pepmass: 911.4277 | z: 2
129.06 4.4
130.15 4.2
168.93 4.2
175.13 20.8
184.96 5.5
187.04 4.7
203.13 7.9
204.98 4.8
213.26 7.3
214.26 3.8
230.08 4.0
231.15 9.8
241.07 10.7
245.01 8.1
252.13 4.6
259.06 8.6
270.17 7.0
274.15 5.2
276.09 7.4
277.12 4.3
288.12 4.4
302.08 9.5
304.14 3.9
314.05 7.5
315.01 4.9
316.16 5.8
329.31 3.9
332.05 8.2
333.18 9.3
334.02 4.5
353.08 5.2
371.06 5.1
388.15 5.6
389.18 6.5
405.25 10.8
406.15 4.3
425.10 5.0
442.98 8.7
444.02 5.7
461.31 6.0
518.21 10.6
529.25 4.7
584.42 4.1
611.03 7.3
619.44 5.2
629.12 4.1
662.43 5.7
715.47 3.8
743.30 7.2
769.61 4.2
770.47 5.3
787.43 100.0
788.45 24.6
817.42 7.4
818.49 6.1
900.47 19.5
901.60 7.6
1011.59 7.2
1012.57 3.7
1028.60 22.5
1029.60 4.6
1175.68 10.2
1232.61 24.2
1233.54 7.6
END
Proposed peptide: EESDEGFQIPATITER, near certain, 99%
Chemical formula: C77H120N20O31 | Calculated monoisotopic mass: 1820.8428 Da | Share of listed intensity explained: 57% | Cleavages seen: 11 of 15 | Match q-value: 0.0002 | From protein: Serine/threonine-protein kinase DCLK1 (Dclk1, O08875) | Organism: Rattus norvegicus | Observed mass: 1820.841 Da
Explained peaks: y1 175.13; y2 304.14; y3 405.25; y4 518.21; y5 619.44; y7 787.43; y8 900.47; y9 1028.60; y10 1175.68; y11 1232.61; b2 259.06; y3-NH3 388.15; y7-NH3 770.47; y9-NH3 1011.59; b2-H2O 241.07; b6-H2O 629.12; a2 231.15; y7 13C 788.45; y8 13C 901.60; y9-NH3 13C 1012.57; y9 13C 1029.60; y11 13C 1233.54

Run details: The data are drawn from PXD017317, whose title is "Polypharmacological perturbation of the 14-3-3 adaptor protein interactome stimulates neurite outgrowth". The sample was sourced from Rattus norvegicus. Sample details: material: cortical neuron lysate; time: 7 days in vitro; extract: GST-14-3-3 epsilon pull-down. Enzyme: trypsin. MS used: Orbitrap Fusion. Fragment m/z values are accurate only to about 0.5.